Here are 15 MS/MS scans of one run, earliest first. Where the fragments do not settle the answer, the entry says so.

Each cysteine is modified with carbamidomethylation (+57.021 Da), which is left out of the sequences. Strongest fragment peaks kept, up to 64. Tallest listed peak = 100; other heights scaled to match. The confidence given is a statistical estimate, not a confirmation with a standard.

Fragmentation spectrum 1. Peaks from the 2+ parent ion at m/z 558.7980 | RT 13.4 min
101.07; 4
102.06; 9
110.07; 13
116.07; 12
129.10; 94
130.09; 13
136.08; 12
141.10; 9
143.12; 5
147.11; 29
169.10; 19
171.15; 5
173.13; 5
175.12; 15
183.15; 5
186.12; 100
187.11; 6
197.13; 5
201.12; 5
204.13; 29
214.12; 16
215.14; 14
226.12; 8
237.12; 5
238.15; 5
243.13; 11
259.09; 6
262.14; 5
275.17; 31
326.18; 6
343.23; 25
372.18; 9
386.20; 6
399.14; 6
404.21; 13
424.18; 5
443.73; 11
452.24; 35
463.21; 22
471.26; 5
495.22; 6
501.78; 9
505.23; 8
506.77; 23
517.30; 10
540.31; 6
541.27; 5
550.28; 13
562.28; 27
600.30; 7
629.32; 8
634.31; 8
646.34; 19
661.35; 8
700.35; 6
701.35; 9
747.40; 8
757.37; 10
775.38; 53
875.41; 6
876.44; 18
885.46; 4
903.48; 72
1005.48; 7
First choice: NVKEEVE(me)AGK - 30%; NVKEE(me)VEAGK - 15%
Neutral mass: 1115.581 Da
Labelled peaks for the first candidate: a2 186.12, y1-H2O 129.10, y8 903.48, y7 775.38, y8²⁺ 452.24, y3 275.17, y2 204.13, y1 147.11, y6 646.34, b2 214.12, internal VE(me)-CO 215.14, precursor-NH3²⁺ 550.28, y1-NH3 130.09, internal VE(me) 243.13, y8-NH3²⁺ 443.73, y7-H2O 757.37, y5 517.30, y9²⁺ 501.78, internal EVE(me) 372.18, imm. E 102.06, y6-NH3 629.32, b5 600.30, y2-NH3 187.11, internal EE 259.09, b4 471.26, y8-H2O 885.46

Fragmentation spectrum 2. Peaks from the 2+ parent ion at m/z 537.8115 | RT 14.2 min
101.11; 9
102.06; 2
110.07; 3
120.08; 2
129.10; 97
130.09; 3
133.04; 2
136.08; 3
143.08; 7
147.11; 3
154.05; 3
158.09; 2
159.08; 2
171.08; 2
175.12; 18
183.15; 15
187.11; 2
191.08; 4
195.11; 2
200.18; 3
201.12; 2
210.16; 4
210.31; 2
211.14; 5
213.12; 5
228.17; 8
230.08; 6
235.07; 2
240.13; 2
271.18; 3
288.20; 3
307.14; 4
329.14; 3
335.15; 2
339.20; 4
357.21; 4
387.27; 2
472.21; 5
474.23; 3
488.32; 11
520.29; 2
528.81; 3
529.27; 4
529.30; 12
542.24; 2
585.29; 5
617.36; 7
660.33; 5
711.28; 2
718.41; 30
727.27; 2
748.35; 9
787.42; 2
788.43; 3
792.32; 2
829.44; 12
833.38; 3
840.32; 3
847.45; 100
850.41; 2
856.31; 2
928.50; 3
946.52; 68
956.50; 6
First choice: KVETETVIR - 99%
Precursor mass error: +0.3 ppm
From protein: Major antigen-like (LOC116302485, A0A6P8ILG1)
Location: 2383-2391
Neutral mass: 1073.608 Da
Labelled peaks: y7 847.45, y8 946.52, y6 718.41, y1 175.12, y7-H2O 829.44, y4 488.32, a1 101.11, b2 228.17, y5 617.36, b2-NH3 211.14, b3 357.21, b2-H2O 210.16, b3-H2O 339.20, precursor-H2O²⁺ 528.81, y2 288.20, a2 200.18, y2-NH3 271.18, y8-H2O 928.50, y3 387.27, internal TV 201.12, b7 787.42, imm. E 102.06, y1-NH3 158.09

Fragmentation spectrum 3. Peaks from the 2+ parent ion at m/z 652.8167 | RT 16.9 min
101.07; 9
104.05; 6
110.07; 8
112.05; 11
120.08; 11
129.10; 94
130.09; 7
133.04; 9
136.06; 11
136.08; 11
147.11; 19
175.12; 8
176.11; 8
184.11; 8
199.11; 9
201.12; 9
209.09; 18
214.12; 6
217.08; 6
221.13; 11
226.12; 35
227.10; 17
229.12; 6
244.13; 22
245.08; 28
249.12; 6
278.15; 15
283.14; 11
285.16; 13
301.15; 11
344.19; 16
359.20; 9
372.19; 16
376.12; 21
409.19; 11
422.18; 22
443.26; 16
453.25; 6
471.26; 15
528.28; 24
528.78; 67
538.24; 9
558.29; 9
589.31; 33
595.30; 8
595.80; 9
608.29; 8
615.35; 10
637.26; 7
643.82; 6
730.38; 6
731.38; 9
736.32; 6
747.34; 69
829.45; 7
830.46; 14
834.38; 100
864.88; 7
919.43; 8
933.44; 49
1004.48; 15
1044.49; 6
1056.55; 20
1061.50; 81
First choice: DKGAVSPIDCSR - 99%
Precursor mass error: -0.2 ppm
From protein: Mucin-5AC-like (LOC116293413, A0A6P8HLS4)
Location: 1359-1370
Neutral mass: 1303.619 Da
Labelled peaks: y7 834.38, y10 1061.50, y6 747.34, y8 933.44, b2-H2O 226.12, b2 244.13, y3 422.18, b2-NH3 227.10, b4 372.19, a5 443.26, a4 344.19, b5 471.26, y9 1004.48, b3-H2O 283.14, b3 301.15, internal ID-CO 201.12, y11²⁺ 13C 595.80, b6 558.29, imm. C(cam) 133.04, y11²⁺ 595.30, y1 175.12, internal ID 229.12, b5-H2O 453.25

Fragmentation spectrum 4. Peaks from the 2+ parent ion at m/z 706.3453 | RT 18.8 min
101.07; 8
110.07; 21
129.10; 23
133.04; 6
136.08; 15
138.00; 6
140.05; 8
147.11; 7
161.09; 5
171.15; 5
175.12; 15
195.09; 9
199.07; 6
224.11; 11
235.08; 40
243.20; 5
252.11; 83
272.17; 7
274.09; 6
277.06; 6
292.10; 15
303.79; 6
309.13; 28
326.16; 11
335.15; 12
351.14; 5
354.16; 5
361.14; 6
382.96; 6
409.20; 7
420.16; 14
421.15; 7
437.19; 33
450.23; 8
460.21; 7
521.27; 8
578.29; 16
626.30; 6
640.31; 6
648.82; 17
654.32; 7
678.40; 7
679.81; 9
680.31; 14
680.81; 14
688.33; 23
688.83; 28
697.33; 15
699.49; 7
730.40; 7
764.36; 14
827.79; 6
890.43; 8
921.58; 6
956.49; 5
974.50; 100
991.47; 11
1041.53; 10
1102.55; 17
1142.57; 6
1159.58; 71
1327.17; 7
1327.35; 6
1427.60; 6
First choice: NHGQPLWQSTSR as its M+1 isotope - 90%
From protein: Uncharacterized protein LOC116286842 (LOC116286842, A0A6P8GYK1)
Location: 705-716
Neutral mass: 1410.676 Da (M+1 peak)
Labelled peaks: y8 974.50, b2 252.11, y10 1159.58, b2-NH3 235.08, b4 437.19, b3 309.13, imm. H 110.07, y9 1102.55, y11²⁺ 648.82, y5 578.29, y1 175.12, precursor-NH3²⁺ 697.33, b3-NH3 292.10, y6 764.36, b4-NH3 420.16, a2 224.11, internal HG 195.09, y4 450.23, imm. Q 101.07, a4 409.20, y10-NH3 1142.57, y11-NH3²⁺ 640.31, y8-H2O 956.49

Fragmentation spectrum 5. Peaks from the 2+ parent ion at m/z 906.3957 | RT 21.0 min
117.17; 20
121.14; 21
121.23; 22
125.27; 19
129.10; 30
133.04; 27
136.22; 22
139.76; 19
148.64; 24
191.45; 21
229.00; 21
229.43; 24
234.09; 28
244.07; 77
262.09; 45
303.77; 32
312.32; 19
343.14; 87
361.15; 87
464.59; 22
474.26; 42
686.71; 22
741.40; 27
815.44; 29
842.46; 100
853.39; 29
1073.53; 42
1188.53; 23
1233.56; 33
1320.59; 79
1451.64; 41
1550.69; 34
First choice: CTVMSCSGNQNVNNVK - 90%
Precursor mass error: +0.4 ppm
From protein: GPI-anchored protein pfl2 (LOC116288024, A0A6P8H562)
Location: 318-333
Neutral mass: 1810.777 Da
Labelled peaks: b3-H2O 343.14, b3 361.15, y12 1320.59, b2-H2O 244.07, b2 262.09, y4 474.26, y10 1073.53, y13 1451.64, y11 1233.56, y1-H2O 129.10, y7 815.44, a2 234.09, a1 133.04

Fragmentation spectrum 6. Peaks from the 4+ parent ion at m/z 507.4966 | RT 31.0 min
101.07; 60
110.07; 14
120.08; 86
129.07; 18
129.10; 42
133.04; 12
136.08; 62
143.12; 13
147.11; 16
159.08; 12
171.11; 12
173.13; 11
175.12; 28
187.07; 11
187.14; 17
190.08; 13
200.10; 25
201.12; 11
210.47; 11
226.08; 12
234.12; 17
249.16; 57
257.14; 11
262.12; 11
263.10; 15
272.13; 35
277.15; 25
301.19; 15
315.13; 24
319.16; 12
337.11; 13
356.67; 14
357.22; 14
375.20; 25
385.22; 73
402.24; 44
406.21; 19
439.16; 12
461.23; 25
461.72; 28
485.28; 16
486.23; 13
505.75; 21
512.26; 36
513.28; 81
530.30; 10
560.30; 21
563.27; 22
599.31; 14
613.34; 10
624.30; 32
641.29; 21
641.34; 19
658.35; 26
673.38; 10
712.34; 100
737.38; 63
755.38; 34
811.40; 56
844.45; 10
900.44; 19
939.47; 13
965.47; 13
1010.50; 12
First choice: RDLQQNFDAQVAEHAER - 99%
Precursor mass error: -2.2 ppm
From protein: Major antigen-like (LOC116302485, A0A6P8ILG1)
Location: 2277-2293
Neutral mass: 2025.957 Da
Labelled peaks: y6 712.34, imm. F 120.08, b4 513.28, b3 385.22, imm. Q 101.07, y7 811.40, y4 512.26, b2 272.13, b6 755.38, y16³⁺ 624.30, y1 175.12, y8-NH3²⁺ 461.72, y3 375.20, y8-H2O²⁺ 461.23, internal AQ 200.10, internal DAQ 315.13, y10²⁺ 563.27, y5 641.29, y9²⁺ 505.75, y7²⁺ 406.21, b5 641.34, internal NF-CO 234.12, a4 485.28, internal FD 263.10, a3 357.22, imm. H 110.07, y6²⁺ 356.67, y8 939.47, internal VA-CO 143.12, internal VA 171.11, y9 1010.50, internal DA-CO 159.08, internal DA 187.07, internal NF 262.12, b4²⁺ 257.14, a5 613.34

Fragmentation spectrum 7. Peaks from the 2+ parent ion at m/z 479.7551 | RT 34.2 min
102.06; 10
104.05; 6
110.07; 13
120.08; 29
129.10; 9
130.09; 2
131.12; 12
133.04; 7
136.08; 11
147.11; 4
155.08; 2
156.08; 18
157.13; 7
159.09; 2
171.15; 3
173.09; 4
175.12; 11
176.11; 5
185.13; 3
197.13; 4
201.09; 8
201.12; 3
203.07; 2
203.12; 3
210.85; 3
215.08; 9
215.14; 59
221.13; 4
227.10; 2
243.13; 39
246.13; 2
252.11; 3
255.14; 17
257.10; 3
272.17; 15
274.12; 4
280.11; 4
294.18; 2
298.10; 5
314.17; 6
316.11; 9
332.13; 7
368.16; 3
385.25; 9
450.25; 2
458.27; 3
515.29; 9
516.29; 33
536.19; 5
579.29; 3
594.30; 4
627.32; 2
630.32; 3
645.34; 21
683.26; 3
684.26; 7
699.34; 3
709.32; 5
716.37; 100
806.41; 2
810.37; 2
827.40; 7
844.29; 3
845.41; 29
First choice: LEAEMLPR - 99%
Precursor mass error: +0.3 ppm
From protein: Sorting nexin-2 (LOC116297462, A0A6P8IA27)
Location: 236-243
Neutral mass: 957.496 Da
Labelled peaks: y6 716.37, a2 215.14, b2 243.13, y4 516.29, y7 845.41, y5 645.34, y2-NH3 255.14, y2 272.17, y1 175.12, imm. E 102.06, y3 385.25, internal EA 201.09, internal AEM 332.13, y7-H2O 827.40, b3 314.17, imm. M 104.05, internal EA-CO 173.09, y6-NH3 699.34, y5-H2O 627.32

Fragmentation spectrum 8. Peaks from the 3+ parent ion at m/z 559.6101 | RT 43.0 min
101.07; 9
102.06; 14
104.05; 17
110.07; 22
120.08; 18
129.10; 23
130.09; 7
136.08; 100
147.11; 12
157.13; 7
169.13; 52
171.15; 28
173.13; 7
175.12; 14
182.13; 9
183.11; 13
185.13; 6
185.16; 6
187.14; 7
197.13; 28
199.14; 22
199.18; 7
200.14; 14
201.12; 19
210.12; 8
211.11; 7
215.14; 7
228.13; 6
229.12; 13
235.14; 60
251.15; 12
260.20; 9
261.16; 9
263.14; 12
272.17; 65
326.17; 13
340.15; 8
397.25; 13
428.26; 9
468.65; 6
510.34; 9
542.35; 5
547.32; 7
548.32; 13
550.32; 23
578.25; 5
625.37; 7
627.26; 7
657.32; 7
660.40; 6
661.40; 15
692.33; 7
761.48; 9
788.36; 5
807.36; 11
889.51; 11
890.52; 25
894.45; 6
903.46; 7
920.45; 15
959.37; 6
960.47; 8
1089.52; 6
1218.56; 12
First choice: YVPVEEGDYDIHIK - 99%
Precursor mass error: -0.5 ppm
From protein: Filamin-A-like (LOC116305872, A0A6P8IWE9)
Location: 1192-1205
Neutral mass: 1675.808 Da
Labelled peaks: imm. Y 136.08, a2 235.14, y1-H2O 129.10, imm. H 110.07, imm. E 102.06, internal PVE 326.17, y3 397.25, y10 1218.56, y1 147.11, b2 263.14, y4 510.34, y2 260.20, y7 903.46, y5 625.37, y1-NH3 130.09, internal PVEEGD 627.26, y9 1089.52

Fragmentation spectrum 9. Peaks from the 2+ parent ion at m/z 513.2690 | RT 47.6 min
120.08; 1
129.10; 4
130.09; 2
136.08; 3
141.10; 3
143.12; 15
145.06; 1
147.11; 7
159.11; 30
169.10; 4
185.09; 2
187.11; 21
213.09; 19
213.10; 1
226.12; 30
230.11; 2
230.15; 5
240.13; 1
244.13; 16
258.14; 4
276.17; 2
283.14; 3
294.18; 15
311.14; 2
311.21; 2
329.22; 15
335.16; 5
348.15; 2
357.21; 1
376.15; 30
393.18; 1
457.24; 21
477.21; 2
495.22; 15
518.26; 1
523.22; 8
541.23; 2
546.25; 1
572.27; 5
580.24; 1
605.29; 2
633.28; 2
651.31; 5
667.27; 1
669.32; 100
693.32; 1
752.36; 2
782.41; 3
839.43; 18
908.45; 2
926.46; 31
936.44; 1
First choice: VSGIPDYFK - 99%
Precursor mass error: +0.5 ppm
Neutral mass: 1024.523 Da
Labelled peaks: y5 669.32, y8 926.46, b3-H2O 226.12, internal PDY 376.15, a2 159.11, b2 187.11, y3 457.24, internal PD 213.09, y7 839.43, b3 244.13, a4 329.22, y2 294.18, internal PDYF 523.22, y1 147.11, y4 572.27, y5²⁺ 335.16, y5-H2O 651.31, b2-H2O 169.10, y1-H2O 129.10, internal SGI 258.14, y6 782.41, internal YF-CO 283.14, imm. Y 136.08, y8-H2O 908.45, y2-H2O 276.17, y1-NH3 130.09, internal YF 311.14, internal PD-CO 185.09, internal SGI-H2O 240.13, b4 357.21, imm. F 120.08, internal SG 145.06

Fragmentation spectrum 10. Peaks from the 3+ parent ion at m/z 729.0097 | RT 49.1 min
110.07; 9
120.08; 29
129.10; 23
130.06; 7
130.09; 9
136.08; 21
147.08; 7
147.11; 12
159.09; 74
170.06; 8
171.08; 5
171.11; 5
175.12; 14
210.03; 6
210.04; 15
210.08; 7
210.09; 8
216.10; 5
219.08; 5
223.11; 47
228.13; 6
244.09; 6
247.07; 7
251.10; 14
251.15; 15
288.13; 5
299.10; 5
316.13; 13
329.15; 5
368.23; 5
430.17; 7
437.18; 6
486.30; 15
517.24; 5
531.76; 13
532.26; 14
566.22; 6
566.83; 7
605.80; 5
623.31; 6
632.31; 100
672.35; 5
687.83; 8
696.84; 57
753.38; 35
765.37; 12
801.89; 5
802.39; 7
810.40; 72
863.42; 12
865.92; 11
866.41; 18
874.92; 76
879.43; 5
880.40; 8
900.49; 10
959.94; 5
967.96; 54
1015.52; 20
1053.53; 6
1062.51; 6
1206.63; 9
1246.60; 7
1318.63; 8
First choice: none found
Neutral mass: 2184.007 Da

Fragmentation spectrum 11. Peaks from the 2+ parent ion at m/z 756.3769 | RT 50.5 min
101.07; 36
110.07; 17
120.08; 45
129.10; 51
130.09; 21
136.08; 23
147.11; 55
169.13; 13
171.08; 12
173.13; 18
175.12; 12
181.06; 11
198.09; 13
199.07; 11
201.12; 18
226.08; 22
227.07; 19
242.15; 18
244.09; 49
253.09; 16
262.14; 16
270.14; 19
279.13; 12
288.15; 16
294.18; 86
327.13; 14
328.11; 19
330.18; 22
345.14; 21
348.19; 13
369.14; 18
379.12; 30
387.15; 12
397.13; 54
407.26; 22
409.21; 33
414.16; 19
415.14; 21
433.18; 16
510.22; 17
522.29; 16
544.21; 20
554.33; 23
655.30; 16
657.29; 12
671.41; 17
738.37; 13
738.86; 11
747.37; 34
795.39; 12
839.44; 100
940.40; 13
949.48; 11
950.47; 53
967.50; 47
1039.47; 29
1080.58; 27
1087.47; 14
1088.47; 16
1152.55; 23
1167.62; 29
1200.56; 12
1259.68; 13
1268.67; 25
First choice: QDTSLQGNNFIFK - 99%
Precursor mass error: -1.6 ppm
Neutral mass: 1510.739 Da
Labelled peaks: y7 839.44, y2 294.18, y1 147.11, y8-NH3 950.47, y1-H2O 129.10, b2 244.09, y8 967.50, imm. F 120.08, a1 101.07, precursor-H2O²⁺ 747.37, y10 1167.62, y9 1080.58, y11 1268.67, y4 554.33, y3 407.26, b2-H2O 226.08, b4-NH3 415.14, y1-NH3 130.09, b3 345.14, b2-NH3 227.07, b3-NH3 328.11, b4-H2O 414.16, internal LQ 242.15, internal SL-CO 173.13, internal SL 201.12, internal GNNF 433.18, b6-H2O 655.30, b10-NH3 1088.47, b10-H2O 1087.47, b3-H2O 327.13, b9-H2O 940.40, b11-H2O 1200.56

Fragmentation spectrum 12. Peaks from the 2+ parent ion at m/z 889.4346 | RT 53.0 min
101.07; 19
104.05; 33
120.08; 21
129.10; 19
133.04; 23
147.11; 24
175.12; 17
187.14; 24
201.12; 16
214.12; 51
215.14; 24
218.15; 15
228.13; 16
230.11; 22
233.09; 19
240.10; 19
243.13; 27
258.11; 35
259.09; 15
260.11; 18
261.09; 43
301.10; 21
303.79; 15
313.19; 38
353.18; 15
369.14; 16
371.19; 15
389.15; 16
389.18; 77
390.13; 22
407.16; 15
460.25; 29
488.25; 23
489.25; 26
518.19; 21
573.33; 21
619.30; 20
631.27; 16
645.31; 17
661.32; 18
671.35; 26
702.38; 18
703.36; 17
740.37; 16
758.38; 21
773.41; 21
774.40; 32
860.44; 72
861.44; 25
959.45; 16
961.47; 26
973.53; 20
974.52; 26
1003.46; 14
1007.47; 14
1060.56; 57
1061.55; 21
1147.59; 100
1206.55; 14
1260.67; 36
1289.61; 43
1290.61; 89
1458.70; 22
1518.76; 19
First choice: MQ(deam)EQLSSLSAELNQAK - 85%; MQEQ(deam)LSSLSAELNQAK - 15%
Precursor mass error: -1.0 ppm
Neutral mass: 1776.855 Da
Labelled peaks for the first candidate: y11 1147.59, y8 860.44, y10 1060.56, b2 261.09, y12 1260.67, imm. M 104.05, y4 460.25, y1 147.11, b3 390.13, b4 518.19, y5 573.33, y7 773.41, y9 973.53, a2 233.09, y1-H2O 129.10, imm. Q 101.07, y6 702.38, y2-NH3 201.12, b5 631.27, internal EQL-H2O 353.18, internal EQL 371.19, y2 218.15

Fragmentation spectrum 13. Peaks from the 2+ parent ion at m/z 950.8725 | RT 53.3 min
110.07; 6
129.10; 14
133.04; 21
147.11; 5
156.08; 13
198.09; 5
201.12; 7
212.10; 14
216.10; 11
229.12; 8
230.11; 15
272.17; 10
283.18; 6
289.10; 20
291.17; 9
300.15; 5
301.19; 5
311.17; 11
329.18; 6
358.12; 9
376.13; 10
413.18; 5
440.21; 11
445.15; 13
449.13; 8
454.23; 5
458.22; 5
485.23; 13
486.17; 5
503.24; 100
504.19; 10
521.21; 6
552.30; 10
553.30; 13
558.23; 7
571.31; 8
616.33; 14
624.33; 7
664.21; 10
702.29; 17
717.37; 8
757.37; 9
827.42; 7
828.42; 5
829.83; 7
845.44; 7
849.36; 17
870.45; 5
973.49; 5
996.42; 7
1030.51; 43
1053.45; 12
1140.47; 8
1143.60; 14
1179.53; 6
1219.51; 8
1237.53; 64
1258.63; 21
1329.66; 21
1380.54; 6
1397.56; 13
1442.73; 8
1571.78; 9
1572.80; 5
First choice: NTCQCPSGFFGSLCEH - 99%
Precursor mass error: -1.8 ppm
From protein: Mucin-5AC-like (LOC116293413, A0A6P8HLS4)
Location: 302-317
Neutral mass: 1899.730 Da
Labelled peaks: y11 1237.53, imm. C(cam) 133.04, y7 849.36, y6 702.29, y1 156.08, y12 1397.56, y3 445.15, y9 1053.45, b2 216.10, b3 376.13, b5 664.21, b4 504.19, b3-H2O 358.12, y10 1140.47, internal CQC 449.13, y11-H2O 1219.51, y8 996.42, y4 558.23, imm. H 110.07, b2-H2O 198.09, b4-H2O 486.17

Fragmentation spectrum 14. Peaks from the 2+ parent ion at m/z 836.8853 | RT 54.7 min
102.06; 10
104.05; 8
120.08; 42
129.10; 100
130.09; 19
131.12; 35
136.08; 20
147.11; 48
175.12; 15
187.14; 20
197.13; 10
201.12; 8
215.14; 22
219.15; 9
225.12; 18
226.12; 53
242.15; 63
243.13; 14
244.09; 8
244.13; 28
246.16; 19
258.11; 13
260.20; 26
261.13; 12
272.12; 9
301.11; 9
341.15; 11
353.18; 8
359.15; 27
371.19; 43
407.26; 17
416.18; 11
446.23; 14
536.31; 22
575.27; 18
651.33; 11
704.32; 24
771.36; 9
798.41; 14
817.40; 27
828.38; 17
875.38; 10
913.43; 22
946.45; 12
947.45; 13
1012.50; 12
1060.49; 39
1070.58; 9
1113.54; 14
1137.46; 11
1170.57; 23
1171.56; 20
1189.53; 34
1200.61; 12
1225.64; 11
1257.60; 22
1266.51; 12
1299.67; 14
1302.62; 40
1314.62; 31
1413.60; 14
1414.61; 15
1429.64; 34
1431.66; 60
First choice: DKDGSGTVDFDEFIK - 99%
Precursor mass error: -4.0 ppm
From protein: Calcyphosin-like protein (LOC116299150, A0A6P8ICR7)
Location: 86-100
Neutral mass: 1671.756 Da
Labelled peaks: y1-H2O 129.10, b2-H2O 226.12, y1 147.11, imm. F 120.08, y13 1429.64, y12 1314.62, b2 244.13, b3 359.15, y2 260.20, y10 1170.57, y4 536.31, y11 1257.60, y7 913.43, y1-NH3 130.09, y3 407.26, precursor-NH3²⁺ 828.38, y6 798.41, y9 1113.54, b12 1266.51, y8 1012.50, y5 651.33, b3-H2O 341.15, b11 1137.46, b4 416.18, b9 875.38, imm. E 102.06

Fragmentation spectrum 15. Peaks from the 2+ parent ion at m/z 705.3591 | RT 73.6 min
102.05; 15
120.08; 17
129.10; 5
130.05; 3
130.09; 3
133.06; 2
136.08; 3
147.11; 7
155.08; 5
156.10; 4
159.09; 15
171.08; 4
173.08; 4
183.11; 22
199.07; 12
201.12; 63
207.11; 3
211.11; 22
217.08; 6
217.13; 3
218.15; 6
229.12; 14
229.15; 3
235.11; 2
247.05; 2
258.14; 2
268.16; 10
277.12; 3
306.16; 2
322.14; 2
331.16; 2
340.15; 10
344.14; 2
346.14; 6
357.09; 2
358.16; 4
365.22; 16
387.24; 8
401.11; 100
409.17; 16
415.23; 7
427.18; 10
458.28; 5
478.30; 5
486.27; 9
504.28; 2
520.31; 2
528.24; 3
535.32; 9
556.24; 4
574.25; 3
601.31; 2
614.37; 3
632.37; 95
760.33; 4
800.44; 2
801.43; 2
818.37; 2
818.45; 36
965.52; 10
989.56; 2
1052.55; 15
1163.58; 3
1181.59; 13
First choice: EVESFWPGLFAK - 99%
Precursor mass error: +0.7 ppm
From protein: Large ribosomal subunit protein P1 (LOC116286508, A0A6P8H8Z8)
Location: 38-49
Neutral mass: 1408.704 Da
Labelled peaks: y6 632.37, a2 201.12, y7 818.45, b2-H2O 211.11, imm. F 120.08, y3 365.22, a1 102.05, y9 1052.55, imm. W 159.09, b2 229.12, y10 1181.59, internal ES-H2O 199.07, internal PGL 268.16, b4-H2O 427.18, b3-H2O 340.15, y8 965.52, y5 535.32, internal PGLFA 486.27, y1 147.11, internal PGLF 415.23, internal ES 217.08, y2 218.15, y4 478.30, y1-H2O 129.10, internal PG 155.08, b6-H2O 760.33, b3 358.16, y1-NH3 130.09, internal SF-CO 207.11, b5-H2O 574.25, y10-H2O 1163.58, internal SF 235.11, y7-NH3 801.43

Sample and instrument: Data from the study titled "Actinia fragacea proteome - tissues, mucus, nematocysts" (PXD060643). Sample origin: Actinia fragacea. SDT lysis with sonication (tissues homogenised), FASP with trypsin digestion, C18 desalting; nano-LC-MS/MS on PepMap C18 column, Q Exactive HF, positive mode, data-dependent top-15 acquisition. Sample details: extract: SDT buffer protein extract, trypsin digest. Digested with trypsin. The instrument was Q Exactive HF.